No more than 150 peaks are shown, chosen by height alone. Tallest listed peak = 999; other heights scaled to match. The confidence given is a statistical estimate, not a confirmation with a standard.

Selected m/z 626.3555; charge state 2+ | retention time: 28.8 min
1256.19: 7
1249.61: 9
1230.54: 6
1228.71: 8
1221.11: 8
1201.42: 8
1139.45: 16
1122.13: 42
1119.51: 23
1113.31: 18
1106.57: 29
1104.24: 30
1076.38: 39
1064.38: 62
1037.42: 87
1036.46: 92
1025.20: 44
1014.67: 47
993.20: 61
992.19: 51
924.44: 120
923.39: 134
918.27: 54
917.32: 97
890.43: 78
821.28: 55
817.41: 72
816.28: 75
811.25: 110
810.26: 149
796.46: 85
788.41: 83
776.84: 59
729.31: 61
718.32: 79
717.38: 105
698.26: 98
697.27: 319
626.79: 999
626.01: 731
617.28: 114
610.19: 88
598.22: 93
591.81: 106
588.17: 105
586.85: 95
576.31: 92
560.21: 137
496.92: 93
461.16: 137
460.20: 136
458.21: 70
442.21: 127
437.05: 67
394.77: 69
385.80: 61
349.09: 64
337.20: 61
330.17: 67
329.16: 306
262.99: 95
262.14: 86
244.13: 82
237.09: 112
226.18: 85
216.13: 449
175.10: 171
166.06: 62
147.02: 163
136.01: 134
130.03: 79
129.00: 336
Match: SQLLIHVAQDK
Confidence: very strong
Runners-up: none
Chemical formula: C55H94N16O17 | Precursor mass error: -1.5 ppm | Species: Xenopus laevis | Observed mass: 1250.696 Da
Peak labels: y1 at 147.02; y2 at 262.14; y4 at 461.16; y5 at 560.21; y6 at 697.27; y6^2+ at 349.09; y7 at 810.26; y8 at 923.39; y9 at 1036.46; b2 at 216.13; b3 at 329.16; b4 at 442.21; y1-H2O at 129.00; p-H2O^2+ at 617.28; y6 isotope at 698.26

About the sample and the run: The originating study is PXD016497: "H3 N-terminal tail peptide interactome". The biological source of the sample is Xenopus laevis. The sample: material: egg extract; extract: biotinylated H3.3 N-terminal tail peptide pull-down, streptavidin beads. The peptides come from proteins digested with trypsin. Run on Orbitrap Fusion, fragmented with HCD. Fragment masses are of low resolution, good to about 0.5 m/z.